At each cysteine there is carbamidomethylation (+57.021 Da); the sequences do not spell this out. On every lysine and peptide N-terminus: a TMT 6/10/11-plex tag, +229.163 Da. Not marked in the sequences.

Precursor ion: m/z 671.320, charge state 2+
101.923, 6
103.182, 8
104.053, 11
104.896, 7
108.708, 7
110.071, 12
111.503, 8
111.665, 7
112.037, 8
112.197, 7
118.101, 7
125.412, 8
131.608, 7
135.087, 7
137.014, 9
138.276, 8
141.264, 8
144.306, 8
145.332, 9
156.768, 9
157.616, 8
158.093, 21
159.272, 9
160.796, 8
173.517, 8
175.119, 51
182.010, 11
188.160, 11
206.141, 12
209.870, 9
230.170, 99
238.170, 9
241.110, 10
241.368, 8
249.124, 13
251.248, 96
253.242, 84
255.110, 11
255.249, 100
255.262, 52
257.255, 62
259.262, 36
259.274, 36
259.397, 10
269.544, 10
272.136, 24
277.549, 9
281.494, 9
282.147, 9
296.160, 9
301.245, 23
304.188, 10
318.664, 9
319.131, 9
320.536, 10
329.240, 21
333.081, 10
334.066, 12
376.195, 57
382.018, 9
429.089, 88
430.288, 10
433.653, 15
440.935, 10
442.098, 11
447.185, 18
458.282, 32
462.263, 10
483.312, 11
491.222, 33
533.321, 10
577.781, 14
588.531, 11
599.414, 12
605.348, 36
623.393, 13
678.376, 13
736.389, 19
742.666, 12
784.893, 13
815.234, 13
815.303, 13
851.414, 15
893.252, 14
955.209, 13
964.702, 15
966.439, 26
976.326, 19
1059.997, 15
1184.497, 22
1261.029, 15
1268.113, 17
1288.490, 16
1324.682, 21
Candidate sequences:
  VEFMDDSNR: 99%
Share of listed intensity explained: 27%
Backbone bonds with an ion: 7 of 8
Source protein: Small ribosomal subunit protein eS28 (A0A3Q2CXK5)
Location: 32-40
Taxon: Cyprinodon variegatus
Peak identities: {"whole tag": 230.170, "y3": 376.195, "y1": 175.119, "b3": 605.348, "y4": 491.222, "b2": 458.282, "b6": 966.439, "y2-NH3": 272.136, "a1": 301.245, "b1": 329.240, "y1-NH3": 158.093, "b4": 736.389, "b5": 851.414, "Imm-M": 104.053, "a2": 430.288}

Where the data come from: The sample was sourced from Cyprinodon variegatus. Recorded for this sample: run type: fraction series; material: liver; sex: male; TMT mix: 5 ethinyl estradiol 100 ng/L pools and 5 solvent control (DMSO) pools; time: 7 days exposure. Proteins were proteolysed with trypsin. The spectra were recorded on LTQ Orbitrap Elite.